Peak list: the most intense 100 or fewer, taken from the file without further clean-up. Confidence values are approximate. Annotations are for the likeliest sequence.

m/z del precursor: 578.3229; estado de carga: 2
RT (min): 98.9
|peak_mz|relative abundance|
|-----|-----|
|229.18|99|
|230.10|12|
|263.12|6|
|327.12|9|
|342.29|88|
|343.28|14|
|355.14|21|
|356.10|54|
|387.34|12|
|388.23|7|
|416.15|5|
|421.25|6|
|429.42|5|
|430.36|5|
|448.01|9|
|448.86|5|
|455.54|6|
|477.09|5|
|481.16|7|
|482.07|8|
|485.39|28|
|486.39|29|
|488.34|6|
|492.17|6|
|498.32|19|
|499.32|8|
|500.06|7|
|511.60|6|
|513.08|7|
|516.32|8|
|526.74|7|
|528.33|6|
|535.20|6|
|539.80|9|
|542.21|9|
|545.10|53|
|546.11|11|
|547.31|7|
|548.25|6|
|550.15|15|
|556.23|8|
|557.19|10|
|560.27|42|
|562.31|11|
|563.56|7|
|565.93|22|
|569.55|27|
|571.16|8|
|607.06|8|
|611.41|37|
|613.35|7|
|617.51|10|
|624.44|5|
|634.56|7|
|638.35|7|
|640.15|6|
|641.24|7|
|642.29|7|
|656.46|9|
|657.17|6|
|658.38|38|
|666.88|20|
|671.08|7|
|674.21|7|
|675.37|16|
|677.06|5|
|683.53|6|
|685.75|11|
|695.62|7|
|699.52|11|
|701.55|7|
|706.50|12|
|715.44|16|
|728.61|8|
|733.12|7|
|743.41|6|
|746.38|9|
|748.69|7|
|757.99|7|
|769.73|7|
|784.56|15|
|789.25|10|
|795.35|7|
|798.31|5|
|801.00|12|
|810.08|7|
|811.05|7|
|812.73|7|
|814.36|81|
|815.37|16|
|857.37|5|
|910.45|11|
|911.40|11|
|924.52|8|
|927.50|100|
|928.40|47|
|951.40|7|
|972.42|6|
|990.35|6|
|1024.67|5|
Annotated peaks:
ion	m/z
y2	229.18
y3	342.29
y5	498.32
y6	611.41
b5	545.10
b6	658.38
b7	715.44
b8	814.36
b9	927.50
b10	1024.67
b6-17	641.24
b9-17	910.45
parent-18^2	569.55
y5 13C	499.32
b5 13C	546.11
b8 13C	815.37
b9 13C	928.40
Top hit: SSQNQLGVLPL 0.99
Theoretical neutral mass: 1154.6295 Da
Share of listed intensity explained: 45%
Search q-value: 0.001
Protein's organism: Homo sapiens
Precursor neutral mass: 1154.631 Da
Order not fixed by the main ion series: S1-Q5

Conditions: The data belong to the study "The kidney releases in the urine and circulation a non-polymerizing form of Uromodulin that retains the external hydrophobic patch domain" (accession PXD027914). Sampled organism(s): Homo sapiens. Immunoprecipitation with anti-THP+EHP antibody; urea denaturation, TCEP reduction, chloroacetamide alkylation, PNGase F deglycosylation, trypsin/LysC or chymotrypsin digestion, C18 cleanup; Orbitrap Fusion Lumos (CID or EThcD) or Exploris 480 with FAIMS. Conditions of this sample: method: Orbitrap Fusion Lumos, chymotrypsin digest, CID. The proteins were cleaved with chymotrypsin. Fragmented by CID. MS2 resolution: low (0.5 m/z tolerance).